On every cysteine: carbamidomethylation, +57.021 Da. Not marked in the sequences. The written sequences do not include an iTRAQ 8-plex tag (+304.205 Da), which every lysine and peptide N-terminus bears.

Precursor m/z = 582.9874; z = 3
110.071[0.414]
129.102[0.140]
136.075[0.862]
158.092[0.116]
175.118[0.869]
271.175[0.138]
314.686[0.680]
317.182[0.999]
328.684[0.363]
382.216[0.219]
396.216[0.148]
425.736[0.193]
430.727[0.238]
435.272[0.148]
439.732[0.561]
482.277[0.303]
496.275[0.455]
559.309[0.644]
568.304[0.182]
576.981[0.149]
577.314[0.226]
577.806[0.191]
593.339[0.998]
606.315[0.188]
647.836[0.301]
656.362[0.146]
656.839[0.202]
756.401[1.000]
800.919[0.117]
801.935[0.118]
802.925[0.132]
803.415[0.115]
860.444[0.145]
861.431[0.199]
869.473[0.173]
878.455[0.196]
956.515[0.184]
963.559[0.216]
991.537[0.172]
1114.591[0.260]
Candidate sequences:
#1 RGDGTSLYGTFIR, 0.99
Modified residues: only the fixed ones
Calculated mass: 1745.9367 Da
Precursor error: +2.1 ppm
Bonds covered: 8 of 12
Order not fixed by the main ion series: R1-D3, G4-T5, F11-I12
Fragment ions: {"y1": 175.118, "y3": 435.272, "y5": 593.339, "y6": 756.401, "y7": 869.473, "y8": 956.515, "y10": 1114.591, "b3(2+)": 317.182, "b5(2+)": 396.216, "b6": 878.455, "b6(2+)": 439.732, "b7": 991.537, "b7(2+)": 496.275, "b8(2+)": 577.806, "b9(2+)": 606.315, "b10(2+)": 656.839, "y1-NH3": 158.092, "y2-NH3": 271.175, "b6-H2O": 860.444, "b6-NH3": 861.431, "b6-H2O(2+)": 430.727, "b10-H2O(2+)": 647.836, "a7": 963.559, "precursor-H2O(3+)": 576.981, "precursor-NH3(3+)": 577.314, "Y immonium": 136.075}

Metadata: Material from Phaeodactylum tricornutum was analysed. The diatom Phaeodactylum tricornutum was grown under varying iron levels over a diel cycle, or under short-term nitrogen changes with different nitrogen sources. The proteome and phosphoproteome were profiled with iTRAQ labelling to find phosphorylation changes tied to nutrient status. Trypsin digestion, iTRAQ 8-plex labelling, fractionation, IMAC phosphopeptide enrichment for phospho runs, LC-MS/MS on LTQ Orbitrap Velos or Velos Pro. Recorded for this sample: material: cells; fraction: fraction 2. Data were collected on LTQ Orbitrap Velos.